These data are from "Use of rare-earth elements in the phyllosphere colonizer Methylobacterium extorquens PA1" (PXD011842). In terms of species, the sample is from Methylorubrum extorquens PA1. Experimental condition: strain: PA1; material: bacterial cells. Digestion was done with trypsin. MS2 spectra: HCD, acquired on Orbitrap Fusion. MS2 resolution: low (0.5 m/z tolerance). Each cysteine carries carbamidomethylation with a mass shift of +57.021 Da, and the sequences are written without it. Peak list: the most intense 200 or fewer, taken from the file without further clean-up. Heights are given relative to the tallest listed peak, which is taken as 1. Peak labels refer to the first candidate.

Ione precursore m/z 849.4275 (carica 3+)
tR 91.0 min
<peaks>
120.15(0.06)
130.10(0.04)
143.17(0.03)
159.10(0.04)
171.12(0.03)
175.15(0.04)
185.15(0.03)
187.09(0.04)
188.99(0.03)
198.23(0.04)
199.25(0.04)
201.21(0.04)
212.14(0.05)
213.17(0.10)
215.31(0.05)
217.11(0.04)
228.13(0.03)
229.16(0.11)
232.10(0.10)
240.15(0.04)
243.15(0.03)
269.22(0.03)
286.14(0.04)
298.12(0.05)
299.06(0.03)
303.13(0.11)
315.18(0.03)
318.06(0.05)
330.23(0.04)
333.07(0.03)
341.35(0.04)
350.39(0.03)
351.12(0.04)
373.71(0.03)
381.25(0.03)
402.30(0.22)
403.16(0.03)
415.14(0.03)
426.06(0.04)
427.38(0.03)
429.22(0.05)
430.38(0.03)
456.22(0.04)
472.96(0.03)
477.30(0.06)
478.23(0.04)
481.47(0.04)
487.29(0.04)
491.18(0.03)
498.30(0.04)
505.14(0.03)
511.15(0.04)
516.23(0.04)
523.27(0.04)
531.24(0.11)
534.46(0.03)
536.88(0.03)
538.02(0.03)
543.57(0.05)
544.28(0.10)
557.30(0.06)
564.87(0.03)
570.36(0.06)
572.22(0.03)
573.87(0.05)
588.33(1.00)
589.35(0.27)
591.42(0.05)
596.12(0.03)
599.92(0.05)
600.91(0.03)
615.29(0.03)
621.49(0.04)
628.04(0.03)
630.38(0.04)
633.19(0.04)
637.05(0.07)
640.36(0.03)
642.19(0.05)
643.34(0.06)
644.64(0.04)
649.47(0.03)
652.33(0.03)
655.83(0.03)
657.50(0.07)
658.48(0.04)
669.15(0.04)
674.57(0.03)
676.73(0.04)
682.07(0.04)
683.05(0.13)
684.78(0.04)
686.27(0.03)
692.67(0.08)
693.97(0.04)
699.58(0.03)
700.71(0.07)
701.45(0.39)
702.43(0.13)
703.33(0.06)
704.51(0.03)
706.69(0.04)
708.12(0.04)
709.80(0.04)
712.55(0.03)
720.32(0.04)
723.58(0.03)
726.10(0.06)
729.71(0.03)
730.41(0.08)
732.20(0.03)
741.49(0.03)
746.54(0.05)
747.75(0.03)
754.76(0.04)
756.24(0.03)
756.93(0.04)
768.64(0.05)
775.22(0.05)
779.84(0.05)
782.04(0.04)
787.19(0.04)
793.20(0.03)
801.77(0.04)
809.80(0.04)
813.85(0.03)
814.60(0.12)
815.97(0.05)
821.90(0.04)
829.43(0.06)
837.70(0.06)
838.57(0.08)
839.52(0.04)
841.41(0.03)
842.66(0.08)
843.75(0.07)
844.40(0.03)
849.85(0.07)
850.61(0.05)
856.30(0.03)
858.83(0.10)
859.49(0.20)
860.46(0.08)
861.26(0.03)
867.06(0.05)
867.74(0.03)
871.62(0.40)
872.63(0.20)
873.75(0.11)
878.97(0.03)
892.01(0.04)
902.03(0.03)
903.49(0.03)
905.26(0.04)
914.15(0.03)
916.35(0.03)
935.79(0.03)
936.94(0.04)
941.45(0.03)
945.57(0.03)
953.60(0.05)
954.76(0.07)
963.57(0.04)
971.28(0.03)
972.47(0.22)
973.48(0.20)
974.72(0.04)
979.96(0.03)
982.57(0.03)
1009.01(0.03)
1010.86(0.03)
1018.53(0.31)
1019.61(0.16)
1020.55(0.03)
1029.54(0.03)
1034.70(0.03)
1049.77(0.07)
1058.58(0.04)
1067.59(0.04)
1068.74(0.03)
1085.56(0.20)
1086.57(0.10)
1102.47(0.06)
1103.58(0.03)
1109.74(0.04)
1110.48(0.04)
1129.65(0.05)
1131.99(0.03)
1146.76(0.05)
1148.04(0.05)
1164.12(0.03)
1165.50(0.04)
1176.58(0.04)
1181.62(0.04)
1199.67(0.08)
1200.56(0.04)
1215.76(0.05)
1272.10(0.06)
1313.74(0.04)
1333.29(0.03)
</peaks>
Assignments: 120.15 immonium F, 159.10 immonium W, 175.15 y1, 232.10 y2, 303.13 y3, 402.30 y4, 403.16 y4 isotope, 415.14 b3, 531.24 y5, 544.28 b4, 588.33 y6, 589.35 y6 isotope, 701.45 y7, 702.43 y7 isotope, 730.41 b5, 814.60 y8, 838.57 b13^2, 859.49 b6, 860.46 b6 isotope, 871.62 y9, 872.63 y9 isotope, 972.47 b7, 1018.53 y10, 1019.61 y10 isotope, 1085.56 b8, 1086.57 b8 isotope, 1199.67 b9, 1200.56 b9 isotope, 1313.74 b10
Rank 1: EREEWELLNNSQFGLLGEVAGR
P(correct): 0.99
Formula: C111H172N32O37
Theoretical neutral mass: 2545.2561 Da
Error: +1.8 ppm
Share of listed intensity explained: 40%
Bond coverage: 18 of 21
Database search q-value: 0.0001
Order not fixed by the main ion series: E1-E3, S11-Q12